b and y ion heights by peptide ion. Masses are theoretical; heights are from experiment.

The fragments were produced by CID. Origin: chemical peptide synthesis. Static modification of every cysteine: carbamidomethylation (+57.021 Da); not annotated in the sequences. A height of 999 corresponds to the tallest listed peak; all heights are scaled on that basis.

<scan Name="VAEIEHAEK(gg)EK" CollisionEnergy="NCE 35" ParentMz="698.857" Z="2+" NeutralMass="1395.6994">
<mz_array>1297.638 1250.601 1226.601 1121.559 1097.559 984.474 879.421 855.432 750.378 718.373 679.341 649.323 647.336 625.804 613.804 561.283 549.283 542.282 518.293 492.741 440.214 428.220 413.239 300.155 276.155</mz_array>
<intensity_array>20 240 60 170 190 689 250 999 300 619 360 679 430 140 500 100 589 100 340 50 20 140 230 240 50</intensity_array>
<annotation>"y10" "b10" "y9" "b9" "y8" "y7" "b8" "y6" "b7" "y5" "b6" "y10(2+)" "y4" "b10(2+)" "y9(2+)" "b9(2+)" "y8(2+)" "b5" "y3" "y7(2+)" "b8(2+)" "y6(2+)" "b4" "b3" "y2"</annotation>
</scan>

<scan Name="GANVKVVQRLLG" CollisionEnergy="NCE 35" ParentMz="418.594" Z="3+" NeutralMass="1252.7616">
<mz_array>685.436 589.872 586.367 569.341 563.359 533.330 506.337 476.788 470.272 458.309 456.803 398.737 392.756 343.221 342.177 334.708 293.687 285.174 243.109 129.066</mz_array>
<intensity_array>10 140 100 60 999 80 130 10 10 40 130 20 20 40 30 40 10 20 20 50</intensity_array>
<annotation>"y6" "b11(2+)" "y5" "b6" "y10(2+)" "b10(2+)" "y9(2+)" "b9(2+)" "b5" "y4" "y8(2+)" "b8(2+)" "y7(2+)" "y6(2+)" "b4" "b7(2+)" "y5(2+)" "b6(2+)" "b3" "b2"</annotation>
</scan>

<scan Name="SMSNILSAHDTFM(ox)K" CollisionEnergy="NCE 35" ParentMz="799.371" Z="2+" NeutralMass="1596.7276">
<mz_array>1451.629 1379.662 1304.594 1292.630 1178.587 1157.526 1065.503 1056.478 952.419 941.451 865.387 804.392 794.350 755.855 733.355 726.318 690.335 657.291 652.801 646.323 589.797 579.266 542.264 533.239 471.229 441.217 433.197 420.155 306.112 294.148</mz_array>
<intensity_array>130 40 110 50 80 130 999 240 819 160 340 10 30 120 60 30 440 170 90 300 30 20 240 250 50 60 20 50 30 50</intensity_array>
<annotation>"b13" "y12" "b12" "y11" "y10" "b11" "y9" "b10" "y8" "b9" "y7" "b8" "y6" "y13(2+)" "b7" "b13(2+)" "y12(2+)" "y5" "b12(2+)" "b6" "y10(2+)" "b11(2+)" "y4" "b5" "b9(2+)" "y3" "y7(2+)" "b4" "b3" "y2"</annotation>
</scan>

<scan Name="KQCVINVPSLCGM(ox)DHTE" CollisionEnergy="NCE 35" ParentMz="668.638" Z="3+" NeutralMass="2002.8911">
<mz_array>1162.450 1139.624 1065.398 1026.540 978.366 939.508 938.405 928.926 878.402 874.376 865.281 842.455 809.873 794.361 752.359 744.827 743.387 705.251 688.284 650.331 648.229 631.263 629.344 581.729 570.316 516.260 513.774 501.194 489.686 470.258 433.144 421.731 417.191 386.167 372.197 258.634 249.108</mz_array>
<intensity_array>200 20 40 30 30 80 70 200 70 20 240 539 30 20 30 90 170 150 30 240 110 110 70 999 90 50 30 30 60 40 40 200 10 10 30 10 10</intensity_array>
<annotation>"y10" "b10" "y9" "b9" "y8" "b8" "y16(2+)" "b16(2+)" "b15(2+)" "y15(2+)" "y7" "b7" "b14(2+)" "y14(2+)" "b13(2+)" "y13(2+)" "b6" "y6" "y12(2+)" "b11(2+)" "y5" "y11(2+)" "b5" "y10(2+)" "b10(2+)" "b4" "b9(2+)" "y4" "y8(2+)" "b8(2+)" "y7(2+)" "b7(2+)" "b3" "y3" "b6(2+)" "b4(2+)" "y2"</annotation>
</scan>

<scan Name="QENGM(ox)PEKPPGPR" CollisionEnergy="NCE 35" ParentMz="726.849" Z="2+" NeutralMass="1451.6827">
<mz_array>1195.589 1081.546 1024.524 930.399 877.489 802.304 673.261 662.819 651.394 639.793 598.298 576.208 541.277 523.299 512.766 465.703 439.248 426.246 372.151 258.108</mz_array>
<intensity_array>49 73 49 122 658 49 73 73 195 73 463 195 97 999 73 24 73 49 24 24</intensity_array>
<annotation>"y11" "y10" "y9" "b8" "y8" "b7" "b6" "y12(2+)" "y6" "b12(2+)" "y11(2+)" "b5" "y10(2+)" "y5" "y9(2+)" "b8(2+)" "y8(2+)" "y4" "b3" "b2"</annotation>
</scan>

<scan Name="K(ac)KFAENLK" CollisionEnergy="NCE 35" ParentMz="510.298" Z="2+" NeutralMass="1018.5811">
<mz_array>873.483 849.483 760.399 721.388 646.356 574.320 517.313 503.282 446.276 437.245 425.245 380.703 374.240 299.208 260.197 147.113</mz_array>
<intensity_array>200 90 100 999 90 230 20 60 140 20 30 20 130 270 40 20</intensity_array>
<annotation>"b7" "y7" "b6" "y6" "b5" "y5" "b4" "y4" "b3" "b7(2+)" "y7(2+)" "b6(2+)" "y3" "b2" "y2" "y1"</annotation>
</scan>

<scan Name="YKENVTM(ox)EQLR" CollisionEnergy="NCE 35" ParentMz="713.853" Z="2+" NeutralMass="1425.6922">
<mz_array>1252.588 1139.504 1135.541 1011.445 1006.499 892.456 882.403 793.387 735.367 692.340 634.320 632.322 545.304 535.251 506.226 421.208 416.262 292.166 288.203</mz_array>
<intensity_array>80 40 939 70 559 220 50 999 60 170 310 350 150 50 10 220 110 240 50</intensity_array>
<annotation>"b10" "b9" "y9" "b8" "y8" "y7" "b7" "y6" "b6" "y5" "b5" "y10(2+)" "y4" "b4" "b8(2+)" "b3" "y3" "b2" "y2"</annotation>
</scan>

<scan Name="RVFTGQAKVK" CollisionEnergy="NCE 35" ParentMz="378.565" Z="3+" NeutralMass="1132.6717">
<mz_array>888.505 760.410 731.441 689.373 630.393 573.372 561.314 504.293 494.290 489.293 445.313 439.758 403.245 345.190 315.700 287.190 281.161 256.177 252.650 246.181 223.160 187.642 147.113</mz_array>
<intensity_array>31 92 20 133 173 173 479 724 489 51 999 41 612 102 255 133 143 296 31 184 102 20 163</intensity_array>
<annotation>"b8" "b7" "y7" "b6" "y6" "y5" "b5" "b4" "b9(2+)" "y9(2+)" "y4" "y8(2+)" "b3" "b6(2+)" "y6(2+)" "y5(2+)" "b5(2+)" "b2" "b4(2+)" "y2" "y4(2+)" "y3(2+)" "y1"</annotation>
</scan>

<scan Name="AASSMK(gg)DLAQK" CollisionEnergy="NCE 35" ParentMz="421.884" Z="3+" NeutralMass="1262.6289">
<mz_array>596.803 574.320 561.285 559.269 517.769 495.240 474.253 459.721 459.293 448.186 408.732 403.179 346.208 287.663 275.171 230.114 147.113 143.081</mz_array>
<intensity_array>80 100 999 30 90 20 50 30 70 20 90 100 170 10 20 30 20 80</intensity_array>
<annotation>"y10(2+)" "y5" "y9(2+)" "b10(2+)" "y8(2+)" "b9(2+)" "y7(2+)" "b8(2+)" "y4" "b5" "y6(2+)" "b7(2+)" "y3" "y5(2+)" "y2" "b3" "y1" "b2"</annotation>
</scan>

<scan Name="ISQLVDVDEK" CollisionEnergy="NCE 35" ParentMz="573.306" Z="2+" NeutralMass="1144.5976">
<mz_array>1032.521 999.499 945.489 870.457 817.430 755.430 704.346 656.361 605.278 541.334 516.764 490.251 473.248 442.266 391.182 352.677 329.182 276.155 201.123</mz_array>
<intensity_array>210 40 290 120 709 110 999 70 839 340 130 160 480 320 240 20 200 130 60</intensity_array>
<annotation>"y9" "b9" "y8" "b8" "y7" "b7" "y6" "b6" "y5" "b5" "y9(2+)" "y4" "y8(2+)" "b4" "y3" "y6(2+)" "b3" "y2" "b2"</annotation>
</scan>

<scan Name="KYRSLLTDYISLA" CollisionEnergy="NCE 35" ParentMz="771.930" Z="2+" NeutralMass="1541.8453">
<mz_array>1414.758 1340.721 1253.689 1140.605 977.541 862.515 761.467 727.406 707.882 681.345 670.864 648.383 627.348 570.806 566.318 489.274 448.267 431.761 290.171</mz_array>
<intensity_array>20 30 120 70 250 40 90 999 10 20 440 60 390 110 110 30 20 10 20</intensity_array>
<annotation>"y12" "b11" "b10" "b9" "b8" "b7" "b6" "b12(2+)" "y12(2+)" "y6" "b11(2+)" "b5" "b10(2+)" "b9(2+)" "y5" "b8(2+)" "b3" "b7(2+)" "y3"</annotation>
</scan>

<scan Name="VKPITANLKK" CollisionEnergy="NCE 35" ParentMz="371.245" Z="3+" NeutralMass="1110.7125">
<mz_array>674.420 610.392 573.372 506.829 502.335 483.311 442.782 388.292 287.190 251.671 228.171 147.113</mz_array>
<intensity_array>233 33 50 67 67 33 999 33 33 17 333 50</intensity_array>
<annotation>"y6" "b6" "y5" "y9(2+)" "y4" "b9(2+)" "y8(2+)" "y3" "y5(2+)" "y4(2+)" "b2" "y1"</annotation>
</scan>